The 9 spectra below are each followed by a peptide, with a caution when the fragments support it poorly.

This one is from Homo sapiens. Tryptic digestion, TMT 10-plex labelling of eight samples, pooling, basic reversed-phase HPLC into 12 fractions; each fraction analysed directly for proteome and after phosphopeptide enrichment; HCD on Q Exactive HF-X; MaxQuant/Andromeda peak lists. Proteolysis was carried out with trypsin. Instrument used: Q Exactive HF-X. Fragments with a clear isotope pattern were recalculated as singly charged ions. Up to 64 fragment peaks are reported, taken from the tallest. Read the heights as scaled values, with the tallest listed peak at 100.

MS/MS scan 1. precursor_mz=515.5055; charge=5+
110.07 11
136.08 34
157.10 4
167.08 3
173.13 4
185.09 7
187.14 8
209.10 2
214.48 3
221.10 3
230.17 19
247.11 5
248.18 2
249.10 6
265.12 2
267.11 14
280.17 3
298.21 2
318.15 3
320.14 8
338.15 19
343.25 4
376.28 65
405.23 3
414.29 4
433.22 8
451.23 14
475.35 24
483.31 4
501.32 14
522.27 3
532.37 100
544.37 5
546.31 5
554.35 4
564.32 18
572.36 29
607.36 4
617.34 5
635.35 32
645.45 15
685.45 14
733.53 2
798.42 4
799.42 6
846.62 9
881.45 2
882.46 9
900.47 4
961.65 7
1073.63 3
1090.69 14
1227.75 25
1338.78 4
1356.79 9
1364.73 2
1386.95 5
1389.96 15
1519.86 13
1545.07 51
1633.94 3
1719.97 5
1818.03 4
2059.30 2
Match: [TMT6plex]-LASALAPSIYEHEDIK[TMT6plex]K[TMT6plex] selected as M+1 [0.99]
Chemical formula: C109[13C]12H197N24[15N]3O33
Monoisotopic mass: 2571.4881 Da
Share of listed intensity explained: 40%
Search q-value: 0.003
Explained peaks: 376.28 -> y1, 733.53 -> y2, 846.62 -> y3, 961.65 -> y4, 1090.69 -> y5, 1227.75 -> y6, 1356.79 -> y7, 1519.86 -> y8, 1719.97 -> y10, 343.25 -> b1, 414.29 -> b2, 501.32 -> b3, 572.36 -> b4, 685.45 -> b5, 1338.78 -> y7-H2O, 483.31 -> b3-H2O, 554.35 -> b4-H2O, 544.37 -> a4, 110.07 -> imm(H), 136.08 -> imm(Y), 230.17 -> intact tag

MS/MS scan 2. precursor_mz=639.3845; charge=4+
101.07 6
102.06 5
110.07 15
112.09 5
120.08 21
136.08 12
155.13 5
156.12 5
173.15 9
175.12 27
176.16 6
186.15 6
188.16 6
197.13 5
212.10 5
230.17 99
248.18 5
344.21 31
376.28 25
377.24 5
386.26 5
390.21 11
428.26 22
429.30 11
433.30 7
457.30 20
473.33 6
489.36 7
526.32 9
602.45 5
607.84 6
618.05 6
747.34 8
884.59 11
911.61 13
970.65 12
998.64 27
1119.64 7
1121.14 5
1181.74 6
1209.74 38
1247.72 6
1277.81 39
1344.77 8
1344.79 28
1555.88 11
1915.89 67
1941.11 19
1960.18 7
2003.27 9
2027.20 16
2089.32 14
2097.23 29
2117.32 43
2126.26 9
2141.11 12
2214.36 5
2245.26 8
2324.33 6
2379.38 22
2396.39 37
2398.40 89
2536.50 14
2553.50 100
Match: [TMT6plex]-NLPK[TMT6plex]SPNPSFEK[TMT6plex]VPVGR selected as M+1 [0.99]
Chemical formula: C108[13C]12H196N27[15N]3O30
Monoisotopic mass: 2552.5047 Da
Share of listed intensity explained: 39%
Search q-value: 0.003
Explained peaks: 175.12 -> y1, 428.26 -> y4, 884.59 -> y6, 1344.79 -> y10, 1555.88 -> y12, 2097.23 -> y15, 344.21 -> b1, 457.30 -> b2, 911.61 -> b4, 998.64 -> b5, 1209.74 -> b7, 2027.20 -> b12, 2126.26 -> b13, 429.30 -> a2, 970.65 -> a5, 1181.74 -> a7, 102.06 -> imm(E), 112.09 -> imm(R-NH3), 120.08 -> imm(F), 230.17 -> intact tag

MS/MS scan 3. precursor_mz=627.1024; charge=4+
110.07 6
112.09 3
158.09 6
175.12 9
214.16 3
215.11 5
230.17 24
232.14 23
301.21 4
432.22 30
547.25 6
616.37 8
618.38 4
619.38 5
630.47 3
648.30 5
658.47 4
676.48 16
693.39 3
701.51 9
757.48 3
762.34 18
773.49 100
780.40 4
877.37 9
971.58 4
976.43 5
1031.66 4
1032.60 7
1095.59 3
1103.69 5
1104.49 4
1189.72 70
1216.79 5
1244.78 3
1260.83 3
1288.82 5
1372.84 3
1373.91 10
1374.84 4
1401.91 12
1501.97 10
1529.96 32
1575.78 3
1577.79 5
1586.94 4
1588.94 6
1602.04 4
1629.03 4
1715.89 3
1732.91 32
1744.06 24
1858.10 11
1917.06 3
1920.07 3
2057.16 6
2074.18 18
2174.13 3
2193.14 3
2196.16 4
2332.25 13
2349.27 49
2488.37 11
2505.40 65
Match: [TMT6plex]-AK[TMT6plex]N[Deamidated]GK[TMT6plex]TIQVDNTDAEGR [0.98]
Chemical formula: C97[13C]12H184N27[15N]3O36
Monoisotopic mass: 2504.3803 Da
Share of listed intensity explained: 65%
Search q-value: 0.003
Explained peaks: 175.12 -> y1, 232.14 -> y2, 432.22 -> y4, 547.25 -> y5, 648.30 -> y6, 762.34 -> y7, 877.37 -> y8, 976.43 -> y9, 1104.49 -> y10, 1732.91 -> y14, 301.21 -> b1, 658.47 -> b2, 773.49 -> b3, 1288.82 -> b6, 1401.91 -> b7, 1529.96 -> b8, 1629.03 -> b9, 1744.06 -> b10, 1858.10 -> b11, 2074.18 -> b13, 158.09 -> y1-NH3, 215.11 -> y2-NH3, 1715.89 -> y14-NH3, 971.58 -> b12-NH3++, 2057.16 -> b13-NH3, 630.47 -> a2, 1260.83 -> a6, 1373.91 -> a7, 1501.97 -> a8, 2505.40 -> parent, 112.09 -> imm(R-NH3), 230.17 -> intact tag

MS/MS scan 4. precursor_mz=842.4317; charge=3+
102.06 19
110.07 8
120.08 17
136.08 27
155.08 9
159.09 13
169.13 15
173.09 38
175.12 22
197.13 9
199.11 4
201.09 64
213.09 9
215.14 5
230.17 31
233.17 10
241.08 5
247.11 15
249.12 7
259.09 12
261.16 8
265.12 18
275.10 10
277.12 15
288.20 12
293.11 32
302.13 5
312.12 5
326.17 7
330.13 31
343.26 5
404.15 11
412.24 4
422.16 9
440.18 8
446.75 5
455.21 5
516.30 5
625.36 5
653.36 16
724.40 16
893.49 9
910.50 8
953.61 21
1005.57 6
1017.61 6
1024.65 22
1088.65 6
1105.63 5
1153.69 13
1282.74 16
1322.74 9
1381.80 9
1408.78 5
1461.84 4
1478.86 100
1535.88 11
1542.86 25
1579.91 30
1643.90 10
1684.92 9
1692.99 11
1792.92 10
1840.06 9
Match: AEEYEFLTPVEEAPK[TMT6plex]GM[Oxidation]LAR [0.80]; alternatively AEEYEFLTPVEEAP[Oxidation]K[TMT6plex]GMLAR [0.05]
These differ only in where the modification sits.
Explained peaks for the first candidate: 175.12 -> y1, 1017.61 -> y7, 1088.65 -> y8, 1542.86 -> y12, 1643.90 -> y13, 201.09 -> b2, 330.13 -> b3, 953.61 -> y7-CH4SO, 1024.65 -> y8-CH4SO, 1153.69 -> y9-CH4SO, 1282.74 -> y10-CH4SO, 1381.80 -> y11-CH4SO, 1478.86 -> y12-CH4SO, 1579.91 -> y13-CH4SO, 1692.99 -> y14-CH4SO, 1840.06 -> y15-CH4SO, 312.12 -> b3-H2O, 173.09 -> a2, 302.13 -> a3, 326.17 -> internal PVE, 404.15 -> internal EEY-H2O, 422.16 -> internal EEY, 440.18 -> internal YEF, 455.21 -> internal PVEE, 102.06 -> imm(E), 120.08 -> imm(F), 136.08 -> imm(Y), 230.17 -> intact tag

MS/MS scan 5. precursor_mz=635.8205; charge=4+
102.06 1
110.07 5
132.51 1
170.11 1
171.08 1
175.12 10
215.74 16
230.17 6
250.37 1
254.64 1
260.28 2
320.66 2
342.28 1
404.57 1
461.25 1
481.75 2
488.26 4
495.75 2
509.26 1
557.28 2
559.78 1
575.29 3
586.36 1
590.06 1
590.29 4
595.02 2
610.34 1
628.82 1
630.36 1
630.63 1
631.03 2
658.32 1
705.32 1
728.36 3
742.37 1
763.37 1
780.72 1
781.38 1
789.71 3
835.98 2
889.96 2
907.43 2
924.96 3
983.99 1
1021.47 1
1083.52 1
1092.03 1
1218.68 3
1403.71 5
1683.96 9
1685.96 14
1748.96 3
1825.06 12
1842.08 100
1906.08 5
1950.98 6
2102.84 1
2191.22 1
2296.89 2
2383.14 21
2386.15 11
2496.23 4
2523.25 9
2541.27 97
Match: [TMT6plex]-EESTSSGNVSN[Deamidated]RK[TMT6plex]DETNAR [0.90]
Chemical formula: C95[13C]8H172N30[15N]2O42
Monoisotopic mass: 2539.2516 Da
Share of listed intensity explained: 13%
Explained peaks: 175.12 -> y1, 461.25 -> y4, 590.29 -> y5, 705.32 -> y6, 1218.68 -> y8, 488.26 -> b2, 575.29 -> b3, 763.37 -> b5, 907.43 -> b7, 1021.47 -> b8, 1950.98 -> b14, 1403.71 -> y10-NH3, 557.28 -> b3-H2O, 658.32 -> b4-H2O, 102.06 -> imm(E), 230.17 -> intact tag

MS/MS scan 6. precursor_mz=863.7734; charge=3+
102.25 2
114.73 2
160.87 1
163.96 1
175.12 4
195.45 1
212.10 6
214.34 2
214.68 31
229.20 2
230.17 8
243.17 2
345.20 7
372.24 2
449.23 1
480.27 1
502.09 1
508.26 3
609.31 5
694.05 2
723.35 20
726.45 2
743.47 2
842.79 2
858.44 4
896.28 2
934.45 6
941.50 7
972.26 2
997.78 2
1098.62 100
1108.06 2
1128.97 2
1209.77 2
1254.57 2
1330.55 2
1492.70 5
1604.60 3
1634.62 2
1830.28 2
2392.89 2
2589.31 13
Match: [TMT6plex]-DYTNPNLSGQGDPGSNPNK[TMT6plex]R [0.90]
Chemical formula: C103[13C]8H175N31[15N]2O38
Monoisotopic mass: 2588.2985 Da
Share of listed intensity explained: 67%
Explained peaks: 175.12 -> y1, 743.47 -> y4, 372.24 -> y4++, 1098.62 -> y8, 345.20 -> b1, 508.26 -> b2, 609.31 -> b3, 723.35 -> b4, 934.45 -> b6, 726.45 -> y4-NH3, 480.27 -> a2, 2589.31 -> parent, 212.10 -> internal NP, 230.17 -> intact tag

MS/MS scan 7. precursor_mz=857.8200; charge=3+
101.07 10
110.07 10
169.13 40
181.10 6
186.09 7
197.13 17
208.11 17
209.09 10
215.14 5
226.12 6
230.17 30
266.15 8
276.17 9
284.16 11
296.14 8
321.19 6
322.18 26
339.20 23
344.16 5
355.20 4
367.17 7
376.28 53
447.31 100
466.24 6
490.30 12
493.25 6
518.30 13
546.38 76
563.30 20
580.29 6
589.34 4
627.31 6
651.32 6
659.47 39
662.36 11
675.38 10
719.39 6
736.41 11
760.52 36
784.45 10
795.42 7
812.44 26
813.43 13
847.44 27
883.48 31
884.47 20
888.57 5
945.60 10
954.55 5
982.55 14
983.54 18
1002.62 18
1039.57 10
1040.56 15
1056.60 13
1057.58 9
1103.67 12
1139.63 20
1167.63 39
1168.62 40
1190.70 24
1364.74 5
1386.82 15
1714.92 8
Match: QPIPVASHAVGQPVSTGGQTLVAK[TMT6plex] [0.99]
Chemical formula: C111[13C]4H192N31[15N]O34
Monoisotopic mass: 2570.4383 Da
Share of listed intensity explained: 83%
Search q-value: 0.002
Explained peaks: 376.28 -> y1, 447.31 -> y2, 546.38 -> y3, 659.47 -> y4, 760.52 -> y5, 888.57 -> y6, 945.60 -> y7, 1002.62 -> y8, 1103.67 -> y9, 1190.70 -> y10, 1386.82 -> y12, 226.12 -> b2, 339.20 -> b3, 1057.58 -> b11, 208.11 -> b2-H2O, 209.09 -> b2-NH3, 321.19 -> b3-H2O, 322.18 -> b3-NH3, 518.30 -> b5-NH3, 589.34 -> b6-NH3, 675.38 -> b7-H2O, 812.44 -> b8-H2O, 813.43 -> b8-NH3, 883.48 -> b9-H2O, 884.47 -> b9-NH3, 982.55 -> b10-H2O, 1039.57 -> b11-H2O, 1040.56 -> b11-NH3, 1167.63 -> b12-H2O, 1168.62 -> b12-NH3, 1364.74 -> b14-NH3, 101.07 -> a1, 169.13 -> internal PV-CO, 186.09 -> internal GQ, 197.13 -> internal PV, 215.14 -> internal TL, 266.15 -> internal PVS-H2O, 284.16 -> internal PVS, 296.14 -> internal ASH, 344.16 -> internal TGGQ, 355.20 -> internal PVAS, 367.17 -> internal ASHA, 563.30 -> internal PVASHA, 110.07 -> imm(H), 230.17 -> intact tag

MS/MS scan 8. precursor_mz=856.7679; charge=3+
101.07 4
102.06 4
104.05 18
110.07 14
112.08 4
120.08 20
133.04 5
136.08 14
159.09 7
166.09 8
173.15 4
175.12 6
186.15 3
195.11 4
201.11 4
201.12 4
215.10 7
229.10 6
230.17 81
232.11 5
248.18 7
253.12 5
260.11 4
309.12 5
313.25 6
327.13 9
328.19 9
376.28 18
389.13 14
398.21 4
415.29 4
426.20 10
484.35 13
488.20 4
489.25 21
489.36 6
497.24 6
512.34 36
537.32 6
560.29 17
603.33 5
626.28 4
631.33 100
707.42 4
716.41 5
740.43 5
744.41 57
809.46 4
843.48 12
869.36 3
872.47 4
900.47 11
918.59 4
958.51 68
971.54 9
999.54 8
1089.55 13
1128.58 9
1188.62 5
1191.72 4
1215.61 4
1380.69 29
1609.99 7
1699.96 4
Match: [TMT6plex]-SGDAAIVDMVPGK[TMT6plex]PMC[Carbamidomethyl]VESF [0.99]
Chemical formula: C106[13C]8H184N24[15N]2O34S3
Monoisotopic mass: 2567.2839 Da
Share of listed intensity explained: 73%
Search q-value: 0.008
Explained peaks: 166.09 -> y1, 253.12 -> y2, 869.36 -> y7, 1380.69 -> y10, 489.25 -> b3, 560.29 -> b4, 631.33 -> b5, 744.41 -> b6, 843.48 -> b7, 958.51 -> b8, 1089.55 -> b9, 1188.62 -> b10, 1699.96 -> b13, 603.33 -> a5, 716.41 -> a6, 201.11 -> internal PM-CO, 215.10 -> internal VD, 229.10 -> internal PM, 232.11 -> internal C[Carbamidomethyl]V-CO, 260.11 -> internal C[Carbamidomethyl]V, 328.19 -> internal IVD, 389.13 -> internal PMC[Carbamidomethyl], 415.29 -> internal GK[TMT6plex], 488.20 -> internal PMC[Carbamidomethyl]V, 512.34 -> internal PGK[TMT6plex], 740.43 -> internal PGK[TMT6plex]PM, 900.47 -> internal PGK[TMT6plex]PMC[Carbamidomethyl], 102.06 -> imm(E), 104.05 -> imm(M), 120.08 -> imm(F), 133.04 -> imm(C(cam)), 230.17 -> intact tag

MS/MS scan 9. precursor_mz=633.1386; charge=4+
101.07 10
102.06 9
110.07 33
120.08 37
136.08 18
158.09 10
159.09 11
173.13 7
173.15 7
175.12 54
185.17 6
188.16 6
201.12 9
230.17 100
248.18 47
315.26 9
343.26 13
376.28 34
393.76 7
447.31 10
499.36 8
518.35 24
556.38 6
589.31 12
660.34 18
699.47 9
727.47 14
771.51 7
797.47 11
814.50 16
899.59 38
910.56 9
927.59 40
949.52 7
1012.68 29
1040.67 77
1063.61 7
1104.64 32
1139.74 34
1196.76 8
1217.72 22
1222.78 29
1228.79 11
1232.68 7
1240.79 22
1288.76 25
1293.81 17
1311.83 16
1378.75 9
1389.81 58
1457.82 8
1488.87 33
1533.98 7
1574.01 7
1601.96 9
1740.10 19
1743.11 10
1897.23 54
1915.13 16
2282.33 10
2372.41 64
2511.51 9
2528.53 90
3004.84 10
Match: [TMT6plex]-IRVESLLVTAISK[TMT6plex]ASAQQR selected as M+1 [0.99]
Chemical formula: C105[13C]8H200N30[15N]2O32
Monoisotopic mass: 2527.5216 Da
Share of listed intensity explained: 63%
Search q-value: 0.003
Explained peaks: 175.12 -> y1, 589.31 -> y5, 660.34 -> y6, 1104.64 -> y8, 1217.72 -> y9, 1288.76 -> y10, 1389.81 -> y11, 1488.87 -> y12, 1601.96 -> y13, 343.26 -> b1, 499.36 -> b2, 727.47 -> b4, 814.50 -> b5, 927.59 -> b6, 1040.67 -> b7, 1139.74 -> b8, 1240.79 -> b9, 1311.83 -> b10, 158.09 -> y1-NH3, 797.47 -> b5-NH3, 910.56 -> b6-NH3, 1222.78 -> b9-H2O, 1293.81 -> b10-H2O, 315.26 -> a1, 699.47 -> a4, 899.59 -> a6, 1012.68 -> a7, 2528.53 -> parent, 173.13 -> internal SL-CO, 201.12 -> internal SL, 101.07 -> imm(Q), 102.06 -> imm(E), 230.17 -> intact tag